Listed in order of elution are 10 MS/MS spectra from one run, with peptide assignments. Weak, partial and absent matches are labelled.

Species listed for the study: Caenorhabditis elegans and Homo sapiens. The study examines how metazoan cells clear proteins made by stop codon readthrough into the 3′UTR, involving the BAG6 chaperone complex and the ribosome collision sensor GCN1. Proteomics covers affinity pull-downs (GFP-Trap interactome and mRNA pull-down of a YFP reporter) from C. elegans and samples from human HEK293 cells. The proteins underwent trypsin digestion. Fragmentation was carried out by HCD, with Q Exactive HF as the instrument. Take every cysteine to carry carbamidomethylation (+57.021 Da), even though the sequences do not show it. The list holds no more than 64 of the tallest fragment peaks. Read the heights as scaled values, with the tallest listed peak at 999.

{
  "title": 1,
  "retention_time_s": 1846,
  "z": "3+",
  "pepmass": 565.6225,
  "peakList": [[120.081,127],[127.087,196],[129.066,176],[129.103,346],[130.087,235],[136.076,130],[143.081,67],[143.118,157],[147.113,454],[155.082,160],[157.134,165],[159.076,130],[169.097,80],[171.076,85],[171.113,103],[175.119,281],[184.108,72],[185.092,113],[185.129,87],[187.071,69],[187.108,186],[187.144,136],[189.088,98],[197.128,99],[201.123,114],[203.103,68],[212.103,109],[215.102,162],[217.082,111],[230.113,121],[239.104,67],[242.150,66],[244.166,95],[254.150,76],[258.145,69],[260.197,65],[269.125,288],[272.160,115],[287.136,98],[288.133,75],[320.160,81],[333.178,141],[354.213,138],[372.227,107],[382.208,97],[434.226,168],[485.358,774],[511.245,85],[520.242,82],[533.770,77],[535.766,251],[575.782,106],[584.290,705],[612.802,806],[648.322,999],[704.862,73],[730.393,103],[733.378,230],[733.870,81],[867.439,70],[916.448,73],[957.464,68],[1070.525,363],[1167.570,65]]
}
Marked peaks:
147.113: y1
333.178: y3
957.464: y9
1070.525: y10
535.766: y10^2+
1167.570: y11
584.290: y11^2+
612.802: y12^2+
648.322: y13^2+
704.862: y14^2+
733.378: y15^2+
129.066: b2
230.113: b3
287.136: b4
129.103: y1-H2O
130.087: y1-NH3
258.145: y2-H2O
575.782: y11-NH3^2+
212.103: b3-H2O
269.125: b4-H2O
382.208: b5-H2O
127.087: internal GP-CO
143.081: internal P[Oxidation]G-CO
143.118: internal GI-CO
155.082: internal GP
157.134: internal IA-CO
159.076: internal TG
171.076: internal P[Oxidation]G
171.113: internal GI
185.129: internal IA
187.071: internal GE
242.150: internal GIA
254.150: internal TGI-H2O
272.160: internal TGI
Assignment: GATGIAGPP[Oxidation]GERGPQGEK
Confidence: 65%
Competing matches: GATGIAGPPGERGP[Oxidation]QGEK, probability 10%

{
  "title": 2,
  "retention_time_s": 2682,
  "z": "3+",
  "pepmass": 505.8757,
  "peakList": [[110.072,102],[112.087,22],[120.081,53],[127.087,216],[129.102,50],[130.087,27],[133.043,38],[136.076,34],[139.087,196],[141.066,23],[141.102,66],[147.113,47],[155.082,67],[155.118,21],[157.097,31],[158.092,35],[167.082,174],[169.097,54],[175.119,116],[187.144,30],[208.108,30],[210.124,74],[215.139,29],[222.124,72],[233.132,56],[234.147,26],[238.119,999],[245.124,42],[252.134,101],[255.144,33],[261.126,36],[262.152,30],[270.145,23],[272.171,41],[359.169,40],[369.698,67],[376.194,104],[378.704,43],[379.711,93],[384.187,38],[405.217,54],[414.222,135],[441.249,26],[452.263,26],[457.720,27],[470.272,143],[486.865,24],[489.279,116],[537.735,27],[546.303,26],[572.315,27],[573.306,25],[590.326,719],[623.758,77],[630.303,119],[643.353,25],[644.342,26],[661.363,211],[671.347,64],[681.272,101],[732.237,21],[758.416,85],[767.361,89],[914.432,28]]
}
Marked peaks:
175.119: y1
272.171: y2
470.272: y4
630.303: y5
767.361: y6
384.187: y6^2+
914.432: y7
457.720: y7^2+
537.735: y8^2+
623.758: y10^2+
681.272: y11^2+
486.865: y12^3+
155.082: b2
158.092: y1-NH3
255.144: y2-NH3
452.263: y4-H2O
732.237: b7-NH3
127.087: a2
110.072: immonium H
112.087: immonium R-NH3
120.081: immonium F
133.043: immonium C(cam)
Assignment: GPN[Deamidated]GDCFHCPTPR
Confidence: 99%
Competing matches: none close

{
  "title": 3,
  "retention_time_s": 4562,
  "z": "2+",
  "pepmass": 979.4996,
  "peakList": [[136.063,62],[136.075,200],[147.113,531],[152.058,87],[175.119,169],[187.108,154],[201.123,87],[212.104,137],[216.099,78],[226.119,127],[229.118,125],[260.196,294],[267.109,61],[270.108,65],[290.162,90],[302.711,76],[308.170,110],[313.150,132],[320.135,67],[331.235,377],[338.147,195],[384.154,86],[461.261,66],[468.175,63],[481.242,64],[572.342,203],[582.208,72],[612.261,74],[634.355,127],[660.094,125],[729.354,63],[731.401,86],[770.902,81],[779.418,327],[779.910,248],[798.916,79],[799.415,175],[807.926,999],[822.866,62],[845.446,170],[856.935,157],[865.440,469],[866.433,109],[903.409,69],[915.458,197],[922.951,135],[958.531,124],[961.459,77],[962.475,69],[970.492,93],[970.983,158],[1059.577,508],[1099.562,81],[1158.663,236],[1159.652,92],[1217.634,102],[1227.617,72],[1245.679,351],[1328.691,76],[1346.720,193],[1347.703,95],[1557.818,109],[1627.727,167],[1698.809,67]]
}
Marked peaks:
147.113: y1
260.196: y2
331.235: y3
731.401: y6
845.446: y7
958.531: y8
1059.577: y9
1245.679: y11
1346.720: y12
1557.818: y14
779.418: y14^2+
807.926: y15^2+
865.440: y16^2+
922.951: y17^2+
229.118: b2
612.261: b6
1698.809: b16
770.902: y14-NH3^2+
798.916: y15-H2O^2+
799.415: y15-NH3^2+
856.935: y16-NH3^2+
201.123: a2
970.492: precursor-H2O^2+
970.983: precursor-NH3^2+
187.108: internal SV
212.104: internal PN
216.099: internal NT
270.108: internal N[Deamidated]GP
313.150: internal PNT
384.154: internal N[Deamidated]GPN
Assignment: LDN[Deamidated]GPNTSVTLNREDALK
Confidence: 99%
Competing matches: none close

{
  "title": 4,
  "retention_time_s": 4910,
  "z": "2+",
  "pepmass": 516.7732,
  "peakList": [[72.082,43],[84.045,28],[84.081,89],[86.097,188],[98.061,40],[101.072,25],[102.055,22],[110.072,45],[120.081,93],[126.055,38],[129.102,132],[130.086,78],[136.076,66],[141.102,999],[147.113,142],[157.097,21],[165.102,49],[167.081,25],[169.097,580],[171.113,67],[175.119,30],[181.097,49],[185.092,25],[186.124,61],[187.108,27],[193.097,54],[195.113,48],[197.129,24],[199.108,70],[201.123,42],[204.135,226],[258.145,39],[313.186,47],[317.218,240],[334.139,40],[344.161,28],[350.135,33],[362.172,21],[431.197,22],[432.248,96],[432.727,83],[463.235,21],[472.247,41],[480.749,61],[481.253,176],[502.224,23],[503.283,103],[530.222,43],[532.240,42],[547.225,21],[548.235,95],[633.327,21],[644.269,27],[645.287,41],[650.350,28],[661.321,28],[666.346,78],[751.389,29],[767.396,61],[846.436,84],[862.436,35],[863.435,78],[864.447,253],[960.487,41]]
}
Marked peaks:
147.113: y1
204.135: y2
317.218: y3
432.248: y4
503.283: y5
650.350: y6
864.447: y8
432.727: y8^2+
481.253: y9^2+
169.097: b2
129.102: y1-H2O
130.086: y1-NH3
186.124: y2-H2O
187.108: y2-NH3
633.327: y6-NH3
846.436: y8-H2O
472.247: y9-H2O^2+
141.102: a2
171.113: internal LG
334.139: internal FAD
344.161: internal P[Oxidation]TF-H2O
362.172: internal P[Oxidation]TF
548.235: internal P[Oxidation]TFAD
645.287: internal PP[Oxidation]TFAD
661.321: internal P[Oxidation]TFADL
84.081: immonium K-NH3
86.097: immonium L/I
120.081: immonium F
Assignment: APP[Oxidation]TFADLGK
Confidence: 60%
Competing matches: none close

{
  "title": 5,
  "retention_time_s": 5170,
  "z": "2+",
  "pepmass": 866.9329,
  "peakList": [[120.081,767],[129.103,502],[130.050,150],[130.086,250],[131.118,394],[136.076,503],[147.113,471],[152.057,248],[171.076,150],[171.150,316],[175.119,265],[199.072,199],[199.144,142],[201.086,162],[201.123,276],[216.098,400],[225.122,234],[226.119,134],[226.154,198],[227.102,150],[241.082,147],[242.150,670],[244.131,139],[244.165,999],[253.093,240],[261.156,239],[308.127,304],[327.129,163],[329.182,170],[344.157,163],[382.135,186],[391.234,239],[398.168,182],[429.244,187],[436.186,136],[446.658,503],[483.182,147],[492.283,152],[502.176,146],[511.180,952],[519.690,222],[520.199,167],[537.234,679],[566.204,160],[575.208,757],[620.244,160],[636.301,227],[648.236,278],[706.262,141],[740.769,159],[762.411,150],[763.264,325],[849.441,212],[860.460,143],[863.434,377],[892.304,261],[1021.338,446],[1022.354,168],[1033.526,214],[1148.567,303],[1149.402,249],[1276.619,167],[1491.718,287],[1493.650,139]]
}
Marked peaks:
147.113: y1
436.186: y3
537.234: y4
636.301: y5
863.434: y7
1033.526: y9
1148.567: y10
1276.619: y11
1491.718: y13
242.150: b2
329.182: b3
129.103: y1-H2O
130.086: y1-NH3
225.122: b2-NH3
344.157: internal QSQ
Assignment: LQSQQDAVNLVTQ[Deamidated]CK
Confidence: 99%
Competing matches: none close

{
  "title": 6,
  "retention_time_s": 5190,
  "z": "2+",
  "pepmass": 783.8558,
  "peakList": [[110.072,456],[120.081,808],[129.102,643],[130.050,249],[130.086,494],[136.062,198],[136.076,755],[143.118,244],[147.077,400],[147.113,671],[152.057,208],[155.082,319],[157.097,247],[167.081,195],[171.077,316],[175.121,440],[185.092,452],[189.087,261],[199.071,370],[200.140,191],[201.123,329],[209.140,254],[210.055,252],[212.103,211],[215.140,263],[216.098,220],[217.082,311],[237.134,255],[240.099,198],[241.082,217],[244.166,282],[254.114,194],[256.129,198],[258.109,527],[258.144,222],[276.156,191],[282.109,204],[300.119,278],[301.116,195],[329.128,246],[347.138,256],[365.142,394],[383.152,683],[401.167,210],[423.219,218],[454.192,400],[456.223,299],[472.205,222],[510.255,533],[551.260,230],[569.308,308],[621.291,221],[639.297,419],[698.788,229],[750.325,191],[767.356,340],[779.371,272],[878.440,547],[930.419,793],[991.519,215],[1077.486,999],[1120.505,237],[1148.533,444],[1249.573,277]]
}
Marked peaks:
147.113: y1
276.156: y2
423.219: y3
510.255: y4
639.297: y5
767.356: y6
930.419: y7
1077.486: y8
1148.533: y9
1249.573: y10
217.082: b2
129.102: y1-H2O
130.086: y1-NH3
258.144: y2-H2O
621.291: y5-H2O
750.325: y6-NH3
199.071: b2-H2O
300.119: b3-H2O
401.167: b4-H2O
472.205: b5-H2O
189.087: a2
240.099: internal QE-H2O
258.109: internal QE
120.081: immonium F
136.076: immonium Y
Assignment: ESTTAFYQESFEK
Confidence: 99%
Competing matches: none close

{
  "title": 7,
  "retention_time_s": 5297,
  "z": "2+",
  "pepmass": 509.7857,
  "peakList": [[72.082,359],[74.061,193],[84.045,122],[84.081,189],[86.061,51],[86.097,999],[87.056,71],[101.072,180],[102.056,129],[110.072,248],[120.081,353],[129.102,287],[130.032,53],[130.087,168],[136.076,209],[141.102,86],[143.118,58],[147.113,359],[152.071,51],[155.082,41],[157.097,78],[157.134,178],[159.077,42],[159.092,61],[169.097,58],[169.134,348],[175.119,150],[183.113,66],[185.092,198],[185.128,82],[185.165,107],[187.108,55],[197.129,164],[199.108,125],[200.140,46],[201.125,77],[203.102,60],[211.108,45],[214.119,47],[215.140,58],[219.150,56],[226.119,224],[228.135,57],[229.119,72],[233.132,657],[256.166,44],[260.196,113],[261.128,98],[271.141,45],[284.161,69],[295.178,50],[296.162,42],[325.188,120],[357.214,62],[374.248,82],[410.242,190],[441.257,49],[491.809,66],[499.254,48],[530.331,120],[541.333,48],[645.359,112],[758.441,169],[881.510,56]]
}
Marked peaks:
147.113: y1
260.196: y2
530.331: y5
645.359: y6
758.441: y7
261.128: b2
129.102: y1-H2O
130.087: y1-NH3
357.214: y3-NH3
197.129: b2-CH4SO
233.132: a2
271.141: internal GVN
72.082: immonium V
84.081: immonium K-NH3
86.097: immonium L/I
87.056: immonium N
Assignment: M[Oxidation]ILN[Deamidated]GVNLK
Confidence: 99%
Competing matches: none close

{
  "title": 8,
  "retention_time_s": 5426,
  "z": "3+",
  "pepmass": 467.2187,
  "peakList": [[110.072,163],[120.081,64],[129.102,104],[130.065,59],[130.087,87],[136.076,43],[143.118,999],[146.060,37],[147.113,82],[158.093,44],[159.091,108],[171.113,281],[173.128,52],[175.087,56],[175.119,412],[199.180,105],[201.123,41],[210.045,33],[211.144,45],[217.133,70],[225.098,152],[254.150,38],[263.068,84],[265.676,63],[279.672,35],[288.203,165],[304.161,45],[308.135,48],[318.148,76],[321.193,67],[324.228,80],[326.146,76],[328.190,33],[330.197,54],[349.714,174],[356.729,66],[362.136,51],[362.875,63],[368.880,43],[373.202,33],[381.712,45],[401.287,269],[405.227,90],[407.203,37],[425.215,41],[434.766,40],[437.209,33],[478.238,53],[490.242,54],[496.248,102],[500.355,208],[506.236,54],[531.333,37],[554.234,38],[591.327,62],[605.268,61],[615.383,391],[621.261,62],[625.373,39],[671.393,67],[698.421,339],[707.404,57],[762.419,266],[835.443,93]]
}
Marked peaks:
175.119: y1
304.161: y2
490.242: y3
605.268: y4
225.098: b2
326.146: b3
425.215: b4
496.248: b5
158.093: y1-NH3
308.135: b3-H2O
407.203: b4-H2O
478.238: b5-H2O
110.072: immonium H
159.091: immonium W
Assignment: SHTVAPW[Oxidation]DWER
Confidence: 35%
Competing matches: SHTVAPWDW[Oxidation]ER, probability 30%; SHTVAP[Oxidation]WDWER, probability 10%

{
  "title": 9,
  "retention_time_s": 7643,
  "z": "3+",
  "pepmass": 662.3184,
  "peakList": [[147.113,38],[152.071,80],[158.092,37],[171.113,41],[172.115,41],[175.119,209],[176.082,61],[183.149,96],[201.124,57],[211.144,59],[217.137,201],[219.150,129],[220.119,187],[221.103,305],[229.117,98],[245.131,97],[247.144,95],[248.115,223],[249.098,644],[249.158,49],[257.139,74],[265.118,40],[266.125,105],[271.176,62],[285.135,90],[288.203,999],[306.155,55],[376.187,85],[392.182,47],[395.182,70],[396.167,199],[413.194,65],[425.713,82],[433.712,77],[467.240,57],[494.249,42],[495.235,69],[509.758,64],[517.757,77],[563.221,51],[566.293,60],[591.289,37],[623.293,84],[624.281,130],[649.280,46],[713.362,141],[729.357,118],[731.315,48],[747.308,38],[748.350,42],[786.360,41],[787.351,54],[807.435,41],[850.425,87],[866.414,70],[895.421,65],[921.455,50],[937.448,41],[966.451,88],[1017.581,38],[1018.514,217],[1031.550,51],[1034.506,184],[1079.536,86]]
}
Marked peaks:
175.119: y1
288.203: y2
566.293: y4
713.362: y5
850.425: y6
425.713: y6^2+
921.455: y7
1034.506: y8
517.757: y8^2+
591.289: y9^2+
266.125: b2
413.194: b3
158.092: y1-NH3
271.176: y2-NH3
248.115: b2-H2O
249.098: b2-NH3
395.182: b3-H2O
396.167: b3-NH3
494.249: b4-H2O
495.235: b4-NH3
623.293: b5-H2O
624.281: b5-NH3
786.360: b6-H2O
201.124: internal VE-CO
219.150: internal FV-CO
229.117: internal VE
247.144: internal FV
257.139: internal HF-CO
285.135: internal HF
376.187: internal FVE
392.182: internal VEY
747.308: internal P[Oxidation]AHFYD
Assignment: QHFVEYFP[Oxidation]AHFYDLR
Confidence: 45%
Competing matches: QHFVEYFPAH[Oxidation]FYDLR, probability 25%

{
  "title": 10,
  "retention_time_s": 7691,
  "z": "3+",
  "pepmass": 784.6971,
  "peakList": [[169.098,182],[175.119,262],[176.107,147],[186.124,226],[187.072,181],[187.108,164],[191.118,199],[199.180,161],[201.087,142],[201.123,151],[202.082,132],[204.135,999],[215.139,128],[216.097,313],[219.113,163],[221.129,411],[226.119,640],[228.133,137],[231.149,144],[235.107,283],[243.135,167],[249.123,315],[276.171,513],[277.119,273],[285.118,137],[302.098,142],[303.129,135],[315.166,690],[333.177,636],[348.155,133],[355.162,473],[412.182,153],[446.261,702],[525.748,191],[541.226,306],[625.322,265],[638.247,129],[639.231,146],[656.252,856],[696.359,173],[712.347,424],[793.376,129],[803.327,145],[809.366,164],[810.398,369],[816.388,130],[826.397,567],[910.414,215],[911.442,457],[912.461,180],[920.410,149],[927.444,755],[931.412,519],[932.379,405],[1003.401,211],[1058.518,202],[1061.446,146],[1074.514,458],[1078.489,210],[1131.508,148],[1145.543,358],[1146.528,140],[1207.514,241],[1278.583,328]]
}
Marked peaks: -
Assignment: no reliable match